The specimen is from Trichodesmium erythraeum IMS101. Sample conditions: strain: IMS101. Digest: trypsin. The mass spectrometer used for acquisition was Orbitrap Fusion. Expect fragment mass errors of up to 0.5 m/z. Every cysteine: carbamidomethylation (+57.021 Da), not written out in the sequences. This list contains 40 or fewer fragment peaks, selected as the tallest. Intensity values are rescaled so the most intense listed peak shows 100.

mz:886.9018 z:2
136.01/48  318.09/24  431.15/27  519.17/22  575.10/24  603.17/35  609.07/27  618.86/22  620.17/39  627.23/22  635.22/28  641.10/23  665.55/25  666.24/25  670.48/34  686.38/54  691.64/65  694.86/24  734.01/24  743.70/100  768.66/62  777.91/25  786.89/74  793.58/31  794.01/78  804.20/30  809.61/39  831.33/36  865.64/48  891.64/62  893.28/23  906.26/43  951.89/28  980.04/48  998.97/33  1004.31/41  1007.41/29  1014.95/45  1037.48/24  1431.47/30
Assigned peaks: 318.09 is y3 +GNK | 431.15 is y4 +I | 665.55 is y6 +FS | 519.17 is y9(2+) +IEE | 609.07 is b5 | 136.01 is immonium Y
Potential peptides:
* DDYNTQIEEFSIGNK	fairly high
PTMs: none
Calculated mass: 1771.7901 Da
Precursor mass error: -0.6 ppm
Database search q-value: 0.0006
Taxon: Trichodesmium erythraeum
Observed mass: 1771.789 Da
Order not shown by the fragments: D1-T5, I7-E9, F10-S11, G13-K15